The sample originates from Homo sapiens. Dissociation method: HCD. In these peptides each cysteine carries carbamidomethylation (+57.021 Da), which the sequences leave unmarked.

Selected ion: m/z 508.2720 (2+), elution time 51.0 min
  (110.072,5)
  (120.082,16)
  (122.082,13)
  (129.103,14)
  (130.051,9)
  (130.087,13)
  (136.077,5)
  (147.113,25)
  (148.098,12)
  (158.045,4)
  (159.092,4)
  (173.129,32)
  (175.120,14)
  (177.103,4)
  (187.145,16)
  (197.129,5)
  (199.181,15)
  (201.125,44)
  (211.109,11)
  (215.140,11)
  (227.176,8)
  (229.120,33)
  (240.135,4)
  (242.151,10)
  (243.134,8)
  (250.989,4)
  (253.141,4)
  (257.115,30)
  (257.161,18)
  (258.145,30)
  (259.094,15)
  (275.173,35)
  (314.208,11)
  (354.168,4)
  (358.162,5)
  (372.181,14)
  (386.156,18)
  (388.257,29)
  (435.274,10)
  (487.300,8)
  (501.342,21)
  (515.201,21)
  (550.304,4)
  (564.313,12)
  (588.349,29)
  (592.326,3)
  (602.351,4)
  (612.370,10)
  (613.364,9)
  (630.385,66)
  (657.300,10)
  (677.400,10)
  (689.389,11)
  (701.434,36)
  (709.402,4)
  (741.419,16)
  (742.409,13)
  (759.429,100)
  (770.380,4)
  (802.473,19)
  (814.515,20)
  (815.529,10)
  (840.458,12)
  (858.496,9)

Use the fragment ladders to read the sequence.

A precursor at m/z 508.2720 with charge 2+ means a neutral mass of 1014.529 Da.

Start at 19.018 (water plus a proton) and follow the y series from the C-terminus:
y1 147.113: +128.095 = K
y2 275.173: +128.060 = Q
y3 388.257: +113.084 = L/I
y4 501.342: +113.085 = L/I
y5 630.385: +129.043 = E
y6 759.429: +129.044 = E
y7 858.496: +99.067 = V
From the last y ion to the whole peptide (MH+): 157.04 = D with the terminal +42.01

b series, N-terminal end first, starting from the mass of a proton (1.007):
b1 158.045: +157.038 = D with the terminal +42.01
b2 257.115: +99.070 = V
b3 386.156: +129.041 = E
b4 515.201: +129.045 = E

Matched to (ac)-DVEELIQK, 1014.523 Da calc. The mass differences alone cannot distinguish L from I.

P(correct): 99%
Assignments: 129.103 = y1-18, 130.051 = a1, 130.087 = y1-17, 147.113 = y1, 158.045 = b1, 199.181 = int(LI-28), 215.140 = int(EL-28), 227.176 = int(LI), 229.120 = a2, 242.151 = int(IQ), 243.134 = int(EL), 257.115 = b2, 257.161 = y2-18, 258.145 = y2-17, 259.094 = int(EE), 275.173 = y2, 354.168 = int(EEL-18), 358.162 = a3, 372.181 = int(EEL), 386.156 = b3, 388.257 = y3, 501.342 = y4, 515.201 = b4, 612.370 = y5-18, 613.364 = y5-17, 630.385 = y5, 741.419 = y6-18, 742.409 = y6-17, 759.429 = y6, 858.496 = y7